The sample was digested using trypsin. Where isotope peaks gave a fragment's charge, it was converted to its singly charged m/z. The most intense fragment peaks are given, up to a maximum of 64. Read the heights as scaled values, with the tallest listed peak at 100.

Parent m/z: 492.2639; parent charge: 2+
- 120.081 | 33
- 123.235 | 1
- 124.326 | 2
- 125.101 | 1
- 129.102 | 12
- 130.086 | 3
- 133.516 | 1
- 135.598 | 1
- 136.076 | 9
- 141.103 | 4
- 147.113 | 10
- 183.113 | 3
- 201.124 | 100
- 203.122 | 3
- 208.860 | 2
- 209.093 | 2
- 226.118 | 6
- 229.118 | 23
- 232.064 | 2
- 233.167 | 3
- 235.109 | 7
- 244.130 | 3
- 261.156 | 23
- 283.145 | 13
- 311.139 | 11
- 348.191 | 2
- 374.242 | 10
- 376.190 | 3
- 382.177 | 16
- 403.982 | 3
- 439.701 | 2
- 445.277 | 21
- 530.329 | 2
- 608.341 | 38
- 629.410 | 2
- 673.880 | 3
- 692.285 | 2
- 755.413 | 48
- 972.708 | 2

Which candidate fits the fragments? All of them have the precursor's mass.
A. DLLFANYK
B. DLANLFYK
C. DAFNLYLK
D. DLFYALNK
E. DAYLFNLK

The answer is DLFYALNK, option D.

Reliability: 0.99
Annotation:
- a2, 201.124
- y6, 755.413
- y5, 608.341
- imm F, 120.081
- b2, 229.118
- y2, 261.156
- y4, 445.277
- internal FYA, 382.177
- internal FY-CO, 283.145
- y1-H2O, 129.102
- internal FY, 311.139
- y1, 147.113
- y3, 374.242
- imm Y, 136.076
- internal YA, 235.109
- y2-NH3, 244.130
- y1-NH3, 130.086
- b3, 376.190
- a3, 348.191